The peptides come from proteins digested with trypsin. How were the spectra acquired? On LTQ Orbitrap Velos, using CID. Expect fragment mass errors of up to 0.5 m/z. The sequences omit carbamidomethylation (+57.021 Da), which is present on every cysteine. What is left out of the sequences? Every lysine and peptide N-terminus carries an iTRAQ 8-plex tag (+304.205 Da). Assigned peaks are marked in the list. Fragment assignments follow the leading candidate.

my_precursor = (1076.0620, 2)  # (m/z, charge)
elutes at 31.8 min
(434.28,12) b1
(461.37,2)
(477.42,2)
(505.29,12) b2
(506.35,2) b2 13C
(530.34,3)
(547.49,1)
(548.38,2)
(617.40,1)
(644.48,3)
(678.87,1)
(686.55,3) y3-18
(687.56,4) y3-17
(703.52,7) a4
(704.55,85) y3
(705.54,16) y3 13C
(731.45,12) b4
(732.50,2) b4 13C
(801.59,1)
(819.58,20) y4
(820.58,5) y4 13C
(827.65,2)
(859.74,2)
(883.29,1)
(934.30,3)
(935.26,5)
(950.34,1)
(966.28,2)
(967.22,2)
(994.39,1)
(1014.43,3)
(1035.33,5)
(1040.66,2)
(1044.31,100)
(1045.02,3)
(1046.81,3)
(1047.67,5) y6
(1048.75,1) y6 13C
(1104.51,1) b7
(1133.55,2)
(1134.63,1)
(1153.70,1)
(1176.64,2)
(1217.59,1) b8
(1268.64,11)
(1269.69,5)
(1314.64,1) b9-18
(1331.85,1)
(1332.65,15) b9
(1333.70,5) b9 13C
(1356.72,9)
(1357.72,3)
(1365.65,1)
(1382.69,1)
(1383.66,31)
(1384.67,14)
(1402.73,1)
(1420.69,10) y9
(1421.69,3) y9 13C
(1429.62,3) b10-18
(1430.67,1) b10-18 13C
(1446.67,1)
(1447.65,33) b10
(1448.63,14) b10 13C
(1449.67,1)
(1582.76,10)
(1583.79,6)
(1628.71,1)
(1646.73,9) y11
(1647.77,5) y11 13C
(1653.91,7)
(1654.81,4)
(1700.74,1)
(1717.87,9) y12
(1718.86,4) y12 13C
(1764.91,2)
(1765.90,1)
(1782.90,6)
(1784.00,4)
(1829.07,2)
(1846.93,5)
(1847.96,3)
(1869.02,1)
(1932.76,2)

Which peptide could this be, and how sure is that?
EAPEPM(+15.99)ELDDPKR
Confidence: 99%

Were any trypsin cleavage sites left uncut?
Yes, 1: after K12.

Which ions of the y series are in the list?
y3, y4, y6, y9, y11 and y12.